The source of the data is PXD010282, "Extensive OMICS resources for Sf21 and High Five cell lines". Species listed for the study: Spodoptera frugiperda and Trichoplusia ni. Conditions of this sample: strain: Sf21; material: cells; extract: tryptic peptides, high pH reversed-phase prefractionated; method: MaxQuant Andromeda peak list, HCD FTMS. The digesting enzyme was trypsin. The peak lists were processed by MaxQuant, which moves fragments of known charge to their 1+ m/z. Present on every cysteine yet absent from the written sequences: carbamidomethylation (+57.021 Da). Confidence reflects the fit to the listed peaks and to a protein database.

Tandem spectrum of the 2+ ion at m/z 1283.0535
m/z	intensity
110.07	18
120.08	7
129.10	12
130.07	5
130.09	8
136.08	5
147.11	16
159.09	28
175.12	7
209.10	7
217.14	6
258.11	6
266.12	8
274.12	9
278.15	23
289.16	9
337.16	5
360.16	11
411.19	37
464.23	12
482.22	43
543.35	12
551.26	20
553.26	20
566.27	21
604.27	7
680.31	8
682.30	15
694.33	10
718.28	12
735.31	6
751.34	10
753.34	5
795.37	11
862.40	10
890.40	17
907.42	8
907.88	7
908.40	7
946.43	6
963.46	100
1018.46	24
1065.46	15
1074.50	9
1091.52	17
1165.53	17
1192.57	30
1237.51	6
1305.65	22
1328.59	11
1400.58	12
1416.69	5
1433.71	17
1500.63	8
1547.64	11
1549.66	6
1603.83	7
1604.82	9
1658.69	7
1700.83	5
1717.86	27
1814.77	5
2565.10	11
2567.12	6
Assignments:
m/z 482.22: b5
m/z 411.19: b4
m/z 159.09: imm W
m/z 1018.46: b10
m/z 278.15: y2
m/z 553.26: b6
m/z 551.26: y4
m/z 110.07: imm H
m/z 1165.53: b11
m/z 890.40: b9
m/z 147.11: y1
m/z 1065.46: y9
m/z 682.30: b7
m/z 464.23: y3
m/z 1400.58: y12
m/z 129.10: y1-18
m/z 2565.10: p
m/z 1547.64: y13
m/z 1328.59: b12
m/z 862.40: a9
m/z 751.34: y6
m/z 274.12: SW internal
m/z 130.09: y1-17
m/z 266.12: HQ internal
m/z 1500.63: b14
m/z 680.31: y5
m/z 1658.69: y14-17
m/z 907.88: b17^2
m/z 209.10: AH internal
m/z 120.08: imm F
m/z 258.11: ADA internal
m/z 1237.51: y11
m/z 753.34: b8
m/z 1814.77: b17
m/z 337.16: AHQ internal
m/z 136.08: imm Y
Leading candidate: (pyro)-QLADAAEAHQFYGDANEAESWMK - secure
Elemental formula: C112H157N29O39S
Explained intensity: 55%
Backbone bonds with an ion: 16 of 22
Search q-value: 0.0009
From protein: Spectrin beta chain, non-erythrocytic 1 (LOC118278469, A0A9R0E5Y1)
Residues: 746-768
Protein's organism: Spodoptera frugiperda
Measured neutral mass: 2564.092 Da
Order not fixed by the main ion series: Q1-D4, G13-D14, A15-E17